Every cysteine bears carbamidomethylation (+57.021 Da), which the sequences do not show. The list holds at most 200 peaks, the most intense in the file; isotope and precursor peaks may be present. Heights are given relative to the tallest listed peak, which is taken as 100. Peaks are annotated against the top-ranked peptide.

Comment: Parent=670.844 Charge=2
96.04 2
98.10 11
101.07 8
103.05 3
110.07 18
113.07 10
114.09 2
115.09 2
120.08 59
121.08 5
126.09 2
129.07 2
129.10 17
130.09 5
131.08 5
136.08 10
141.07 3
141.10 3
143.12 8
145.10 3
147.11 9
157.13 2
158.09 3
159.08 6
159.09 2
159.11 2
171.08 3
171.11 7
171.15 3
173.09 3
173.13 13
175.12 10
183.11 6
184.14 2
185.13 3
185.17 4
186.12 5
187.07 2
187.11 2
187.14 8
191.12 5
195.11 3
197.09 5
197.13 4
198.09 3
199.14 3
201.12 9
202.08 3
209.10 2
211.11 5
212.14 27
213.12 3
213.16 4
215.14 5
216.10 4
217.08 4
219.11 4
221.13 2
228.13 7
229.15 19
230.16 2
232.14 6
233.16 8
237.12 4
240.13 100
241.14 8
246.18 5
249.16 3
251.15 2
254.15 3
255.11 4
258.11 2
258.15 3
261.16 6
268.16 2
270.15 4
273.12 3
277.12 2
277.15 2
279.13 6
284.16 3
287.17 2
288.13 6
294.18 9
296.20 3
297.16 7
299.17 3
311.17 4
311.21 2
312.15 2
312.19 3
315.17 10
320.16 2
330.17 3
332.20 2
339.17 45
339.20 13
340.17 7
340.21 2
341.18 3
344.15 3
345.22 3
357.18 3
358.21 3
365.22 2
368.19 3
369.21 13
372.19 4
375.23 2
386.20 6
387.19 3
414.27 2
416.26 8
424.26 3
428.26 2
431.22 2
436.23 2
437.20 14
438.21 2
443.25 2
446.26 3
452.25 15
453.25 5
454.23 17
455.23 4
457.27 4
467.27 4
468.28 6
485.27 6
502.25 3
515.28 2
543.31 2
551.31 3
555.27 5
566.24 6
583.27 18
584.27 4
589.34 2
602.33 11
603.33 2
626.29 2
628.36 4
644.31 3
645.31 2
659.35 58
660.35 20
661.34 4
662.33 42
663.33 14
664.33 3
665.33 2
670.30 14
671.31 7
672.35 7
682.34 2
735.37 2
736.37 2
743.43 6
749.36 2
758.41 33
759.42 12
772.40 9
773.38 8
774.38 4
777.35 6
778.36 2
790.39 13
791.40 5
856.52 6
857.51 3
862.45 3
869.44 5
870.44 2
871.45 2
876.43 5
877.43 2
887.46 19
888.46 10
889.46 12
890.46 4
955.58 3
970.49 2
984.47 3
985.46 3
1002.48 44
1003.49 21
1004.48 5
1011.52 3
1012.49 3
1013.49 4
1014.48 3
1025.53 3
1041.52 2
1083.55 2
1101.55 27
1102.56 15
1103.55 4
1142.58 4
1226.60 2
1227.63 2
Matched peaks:
  98.10 a1
  126.09 b1
  143.12 int(LG-CO)
  157.13 int(AL-CO)
  158.09 y1-NH3
  159.08 int(GE-CO)
  171.11 int(LG)
  175.12 y1
  185.13 int(AL)
  187.07 int(GE)
  212.14 a2
  232.14 y2
  240.13 b2
  241.14 b2 iso1
  258.11 int(GEA)
  311.21 a3
  339.20 b3
  340.21 b3 iso1
  344.15 int(VDE)
  345.22 y3
  416.26 y4
  437.20 b4-NH3
  454.23 b4
  455.23 b4 iso1
  555.27 a5
  566.24 b5-NH3
  583.27 b5
  584.27 b5 iso1
  602.33 y6
  603.33 y6 iso1
  659.35 y7
  660.35 y7 iso1
  662.33 p-NH3 2+
  682.34 b6
  758.41 y8
  759.42 y8 iso1
  869.44 y9-H2O
  870.44 y9-H2O iso1
  871.45 y9-H2O iso2
  887.46 y9
  888.46 y9 iso1
  984.47 y10-H2O
  985.46 y10-NH3
  1002.48 y10
  1003.49 y10 iso1
  1004.48 y10 iso2
  1083.55 y11-H2O
  1101.55 y11
  1102.56 y11 iso1
Likeliest peptide: (+26)-VNVDEVGGEALGR
Posterior probability: 85%
Lower-ranked matches: something else - 15%
Monoisotopic mass: 1339.6732 Da
Matched intensity: 45%
Backbone bonds with an ion: 11 of 12
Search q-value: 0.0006
Source protein: Hemoglobin subunit beta (HBB, P68871)
Residues: 19-31
Precursor neutral mass: 1339.673 Da
Residues the ladder does not order: G8-E9

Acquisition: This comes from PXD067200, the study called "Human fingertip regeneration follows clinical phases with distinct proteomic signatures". This one is from Homo sapiens. Recorded for this sample: material: wound fluid; clinical group: fingertip amputation wound; treatment: silicone finger cap. Digestion was done with trypsin. For these measurements the instrument was Q Exactive HF.